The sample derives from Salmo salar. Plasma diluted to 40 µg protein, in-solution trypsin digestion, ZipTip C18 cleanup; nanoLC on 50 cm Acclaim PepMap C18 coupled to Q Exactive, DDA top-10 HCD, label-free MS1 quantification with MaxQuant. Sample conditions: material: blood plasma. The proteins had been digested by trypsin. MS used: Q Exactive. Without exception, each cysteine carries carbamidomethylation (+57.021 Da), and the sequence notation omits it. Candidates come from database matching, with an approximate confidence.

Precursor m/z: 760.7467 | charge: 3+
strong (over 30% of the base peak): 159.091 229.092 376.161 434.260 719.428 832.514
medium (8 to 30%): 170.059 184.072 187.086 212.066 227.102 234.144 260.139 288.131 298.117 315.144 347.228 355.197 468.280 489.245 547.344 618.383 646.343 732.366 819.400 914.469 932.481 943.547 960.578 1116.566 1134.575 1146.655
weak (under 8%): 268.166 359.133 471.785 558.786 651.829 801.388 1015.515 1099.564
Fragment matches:
* 234.144 = y2 +SK
* 347.228 = y3 +L
* 434.260 = y4 +S
* 547.344 = y5 +I
* 618.383 = y6 +A
* 719.428 = y7 +T
* 832.514 = y8 +I
* 960.578 = y9 +Q
* 1146.655 = y10 +W
* 229.092 = b2 +NN
* 376.161 = b3 +F
* 489.245 = b4 +L
* 732.366 = b6 +KD
* 819.400 = b7 +S
* 932.481 = b8 +I
* 1134.575 = b10 +TT
* 943.547 = y9-NH3
* 471.785 = y9-H2O++
* 212.066 = b2-NH3
* 359.133 = b3-NH3
* 801.388 = b7-H2O
* 914.469 = b8-H2O
* 1015.515 = b9-H2O
* 1116.566 = b10-H2O
* 558.786 = b10-H2O++
* 651.829 = b11-H2O++
* 315.144 = internal WQ
* 159.091 = W immonium
Leading candidate: NNFLKDSITTWQITAISLSK - 99%
Explained intensity: 84%
Backbone bonds with an ion: 15 of 19
Order taken from the database: K5-D6, S19-K20